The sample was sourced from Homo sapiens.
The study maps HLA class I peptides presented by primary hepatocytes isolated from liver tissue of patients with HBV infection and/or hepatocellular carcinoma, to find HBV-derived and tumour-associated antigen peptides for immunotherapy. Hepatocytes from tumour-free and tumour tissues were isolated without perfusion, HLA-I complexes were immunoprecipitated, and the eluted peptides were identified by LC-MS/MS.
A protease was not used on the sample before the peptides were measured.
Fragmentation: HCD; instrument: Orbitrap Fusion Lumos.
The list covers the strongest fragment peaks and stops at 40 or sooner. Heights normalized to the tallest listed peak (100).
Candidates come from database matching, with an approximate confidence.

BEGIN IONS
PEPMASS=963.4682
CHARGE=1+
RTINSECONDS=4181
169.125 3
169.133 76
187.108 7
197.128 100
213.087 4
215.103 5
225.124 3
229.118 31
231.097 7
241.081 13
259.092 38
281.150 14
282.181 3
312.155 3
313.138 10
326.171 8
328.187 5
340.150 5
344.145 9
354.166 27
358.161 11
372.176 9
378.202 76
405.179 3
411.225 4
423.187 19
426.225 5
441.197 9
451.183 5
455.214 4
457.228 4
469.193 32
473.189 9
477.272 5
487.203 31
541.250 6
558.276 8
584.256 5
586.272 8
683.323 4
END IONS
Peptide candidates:
  EELDVPVY (prob. 0.99)
Modifications: none
Formula: C44H66N8O16
Theoretical neutral mass: 962.4597 Da
Mass error: +1.3 ppm
Matched intensity: 42%
Backbone bonds with an ion: 5 of 7
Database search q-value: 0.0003
From protein: Formimidoyltransferase-cyclodeaminase (FTCD, O95954)
Protein's organism: Homo sapiens
Observed mass: 962.461 Da
Interpreted peaks:
ion	m/z
a2	231.097
b2	259.092
y2	281.150
DVP internal	312.155
LDV internal	328.187
ELD-H2O internal	340.150
ELD internal	358.161
b3	372.176
y3	378.202
DVPV internal	411.225
ELDV internal	457.228
b4-H2O	469.193
y4	477.272
b4	487.203
a5	558.276
b5	586.272
b6	683.323